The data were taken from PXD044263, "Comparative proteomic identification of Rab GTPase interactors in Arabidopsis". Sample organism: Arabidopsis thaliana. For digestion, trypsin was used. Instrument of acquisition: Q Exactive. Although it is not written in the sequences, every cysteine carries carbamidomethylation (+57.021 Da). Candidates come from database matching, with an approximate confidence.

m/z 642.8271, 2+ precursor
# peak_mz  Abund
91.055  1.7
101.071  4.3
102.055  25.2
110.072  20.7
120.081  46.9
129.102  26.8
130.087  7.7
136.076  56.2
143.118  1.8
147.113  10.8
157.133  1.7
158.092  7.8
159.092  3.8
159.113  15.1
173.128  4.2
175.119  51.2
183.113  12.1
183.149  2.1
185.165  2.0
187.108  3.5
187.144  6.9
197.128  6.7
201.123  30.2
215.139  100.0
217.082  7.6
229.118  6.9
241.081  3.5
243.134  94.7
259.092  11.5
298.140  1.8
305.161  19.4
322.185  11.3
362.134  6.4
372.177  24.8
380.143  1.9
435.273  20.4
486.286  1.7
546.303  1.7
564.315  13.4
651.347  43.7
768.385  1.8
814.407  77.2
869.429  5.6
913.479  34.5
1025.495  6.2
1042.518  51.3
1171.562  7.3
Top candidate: LEEVYSEIFR
Conf.: confident
Could also be: none found
Modifications: none
Formula: C59H89N13O19
Theoretical neutral mass: 1283.6398 Da
Precursor mass error: -0.1 ppm
Matched intensity: 84%
Cleavages seen: 9 of 9
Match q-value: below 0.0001
From protein: 24-methylenesterol C-methyltransferase 3 (SMT3, Q94JS4)
Position in protein: 207-216
Measured neutral mass: 1283.640 Da
Stretches of unproven order: none
Peak annotations: 102.06 is imm E | 120.08 is imm F | 136.08 is imm Y | 158.09 is y(1)-NH3 | 175.12 is y(1) | 201.12 is internal EV-CO | 215.14 is a(2) | 217.08 is internal SE | 229.12 is internal EV | 241.08 is internal EE-H2O | 243.13 is b(2) | 259.09 is internal EE | 305.16 is y(2)-NH3 | 322.19 is y(2) | 362.13 is internal YSE-H2O | 372.18 is b(3) | 380.14 is internal YSE | 435.27 is y(3) | 546.30 is y(4)-H2O | 564.32 is y(4) | 651.35 is y(5) | 814.41 is y(6) | 913.48 is y(7) | 1025.50 is y(8)-NH3 | 1042.52 is y(8) | 1171.56 is y(9)